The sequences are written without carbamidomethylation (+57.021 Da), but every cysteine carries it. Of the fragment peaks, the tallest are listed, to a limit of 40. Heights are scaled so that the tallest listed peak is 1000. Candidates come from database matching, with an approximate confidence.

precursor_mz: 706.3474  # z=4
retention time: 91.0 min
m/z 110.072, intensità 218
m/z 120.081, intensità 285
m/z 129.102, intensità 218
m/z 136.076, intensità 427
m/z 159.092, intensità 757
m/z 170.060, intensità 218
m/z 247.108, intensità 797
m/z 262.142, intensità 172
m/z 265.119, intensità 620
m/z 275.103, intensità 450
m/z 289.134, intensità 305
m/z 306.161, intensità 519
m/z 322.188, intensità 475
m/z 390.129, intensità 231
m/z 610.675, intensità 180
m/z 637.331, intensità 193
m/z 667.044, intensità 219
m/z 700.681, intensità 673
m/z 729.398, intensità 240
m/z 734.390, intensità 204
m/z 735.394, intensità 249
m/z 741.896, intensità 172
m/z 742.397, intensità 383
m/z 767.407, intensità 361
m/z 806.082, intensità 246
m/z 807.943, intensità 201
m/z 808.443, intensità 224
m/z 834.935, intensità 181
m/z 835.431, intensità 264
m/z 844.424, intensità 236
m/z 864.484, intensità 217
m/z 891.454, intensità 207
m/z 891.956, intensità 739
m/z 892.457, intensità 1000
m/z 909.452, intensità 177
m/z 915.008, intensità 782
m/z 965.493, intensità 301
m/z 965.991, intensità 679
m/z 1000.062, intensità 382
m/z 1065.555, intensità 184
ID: EYDDN[+0.9840]GEGITIFRPLHLANKFEDK, probability 80%
Precursor neutral mass: 2821.360 Da
Peak assignments: 262.142 -> y2 +DK | 807.943 -> y13^2 | 864.484 -> y14^2 +I | 915.008 -> y15^2 +T | 1000.062 -> y17^2 +GI | 667.044 -> y17^3 | 767.407 -> y20^3 +N[+0.9840]GE | 129.102 -> y1-18 | 275.103 -> b2-18 | 390.129 -> b3-18 | 265.119 -> a2 | 322.188 -> int(HLA) | 110.072 -> H immonium | 120.081 -> F immonium | 136.076 -> Y immonium | 808.443 -> y13^2 M+1

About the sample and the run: Organism(s): Mus musculus. The sample: genotype: wild type; health: healthy. The protease used was trypsin. Note that the data were acquired on Q Exactive HF-X with HCD fragmentation.